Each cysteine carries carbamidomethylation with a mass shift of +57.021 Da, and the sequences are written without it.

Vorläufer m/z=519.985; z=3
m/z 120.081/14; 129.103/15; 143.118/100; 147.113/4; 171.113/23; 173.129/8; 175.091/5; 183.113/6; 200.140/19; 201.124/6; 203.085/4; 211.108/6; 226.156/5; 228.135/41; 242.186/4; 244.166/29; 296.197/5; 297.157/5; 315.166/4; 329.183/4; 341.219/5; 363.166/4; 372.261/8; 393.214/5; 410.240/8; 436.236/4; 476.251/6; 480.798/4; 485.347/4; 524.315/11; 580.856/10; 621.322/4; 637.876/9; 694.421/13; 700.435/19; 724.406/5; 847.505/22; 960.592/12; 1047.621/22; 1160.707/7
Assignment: GILNLSLFSQLKPK
Conf.: 0.99
Also possible: none in contention
Theoretical neutral mass: 1556.9290 Da; Explained intensity: 90%; Bonds covered: 11 of 13; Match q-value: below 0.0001; Source protein: Glyoxylate/hydroxypyruvate reductase A (ghrA, Q7N571); Species: Photorhabdus laumondii; Neutral mass: 1556.933 Da
Peaks accounted for: imm. F (120.081), y(1)-H2O+ (129.103), a(2)+ (143.118), y(1)+ (147.113), b(2)+ (171.113), int LS-CO (173.129), int LS-H2O (183.113), int LN-CO (200.140), int LS (201.124), y(2)-H2O+ (226.156), int LN (228.135), int LK (242.186), y(2)+ (244.166), int NLS-H2O (297.157), int NLS (315.166), int SQL (329.183), int ILN (341.219), int FSQ (363.166), y(3)+ (372.261), int LFSQ (476.251), y(8)++ (480.798), y(4)+ (485.347), y(9)++ (524.315), y(10)++ (580.856), y(11)++ (637.876), y(12)++ (694.421), y(6)+ (700.435), y(7)+ (847.505), y(8)+ (960.592), y(9)+ (1047.621), y(10)+ (1160.707)

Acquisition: The material is from Photorhabdus laumondii. Peptides were produced with trypsin as the protease. MS used: Q Exactive.